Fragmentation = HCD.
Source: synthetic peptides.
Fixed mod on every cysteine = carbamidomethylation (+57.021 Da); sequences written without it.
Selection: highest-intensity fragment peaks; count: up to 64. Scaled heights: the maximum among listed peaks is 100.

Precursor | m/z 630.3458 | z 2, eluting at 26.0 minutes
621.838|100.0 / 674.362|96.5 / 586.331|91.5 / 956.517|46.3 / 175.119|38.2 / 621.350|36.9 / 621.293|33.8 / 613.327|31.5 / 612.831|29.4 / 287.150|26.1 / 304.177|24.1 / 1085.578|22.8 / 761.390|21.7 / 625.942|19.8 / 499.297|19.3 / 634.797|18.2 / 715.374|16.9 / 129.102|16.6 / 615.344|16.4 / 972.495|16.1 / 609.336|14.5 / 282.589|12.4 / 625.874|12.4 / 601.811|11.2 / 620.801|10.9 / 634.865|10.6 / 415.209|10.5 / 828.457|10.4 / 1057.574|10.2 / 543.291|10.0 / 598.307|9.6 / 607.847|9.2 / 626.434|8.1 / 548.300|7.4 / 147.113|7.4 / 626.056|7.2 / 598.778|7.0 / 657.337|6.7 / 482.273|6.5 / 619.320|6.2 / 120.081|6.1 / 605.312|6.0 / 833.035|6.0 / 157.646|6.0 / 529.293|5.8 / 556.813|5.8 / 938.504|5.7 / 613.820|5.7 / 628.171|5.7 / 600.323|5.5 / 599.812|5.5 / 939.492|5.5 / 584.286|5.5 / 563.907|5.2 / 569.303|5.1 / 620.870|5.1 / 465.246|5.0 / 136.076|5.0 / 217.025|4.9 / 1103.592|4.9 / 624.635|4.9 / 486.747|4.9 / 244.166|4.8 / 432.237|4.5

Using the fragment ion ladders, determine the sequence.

Converting the precursor at m/z 630.3458 (2+) to neutral mass gives 1258.677 Da.

y series, C-terminal end first, starting from the mass of water plus a proton (19.018):
y1 175.119: +156.101 = R
y? 499.297: +324.178 = residues left unassigned
y? 586.331: +87.034 = S
y? 715.374: +129.043 = E
y? 828.457: +113.083 = L/I
y? 956.517: +128.060 = Q
Interval from the last y ion to the full peptide (MH+): 303.17 = a mass that would fit F + R

Beginning at a proton (1.007), read the b ions from the N-terminus:
b2 304.177: +303.170 = a mass that would fit F + R
b3 432.237: +128.060 = Q
b5 674.362: +242.125 = a mass that would fit E + L/I, or K + N
b6 761.390: +87.028 = S
b8 972.495: +211.105 = a mass that would fit N + P
b9 1085.578: +113.083 = L/I
Beyond the last b ion, up to the whole peptide (MH+, less water): 156.10 = R

Result: [303.170 Da]QLES[211.105 Da]LR, incomplete where a mass is shown. L = Leu or Ile.

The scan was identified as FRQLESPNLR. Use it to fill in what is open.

Gap 303.170 -> FR (303.170)
Gap 211.105 -> PN (211.096)
Calculated mass 1258.678 Da; observed 1258.677 Da.

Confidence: very high
Peak identities:
  175.119 y1+ +R
  499.297 y4+ +PNL
  586.331 y5+ +S
  715.374 y6+ +E
  828.457 y7+ +L
  956.517 y8+ +Q
  556.813 y9++ +R
  304.177 b2+ +FR
  432.237 b3+ +Q
  674.362 b5+ +LE
  761.390 b6+ +S
  972.495 b8+ +PN
  486.747 b8++
  1085.578 b9+ +L
  543.291 b9++
  482.273 y4-NH3+
  569.303 y5-NH3+
  938.504 y8-H2O+
  939.492 y8-NH3+
  548.300 y9-NH3++
  287.150 b2-NH3+
  415.209 b3-NH3+
  657.337 b5-NH3+
  1057.574 a9+
  621.838 prec-NH3++
  120.081 imm(F)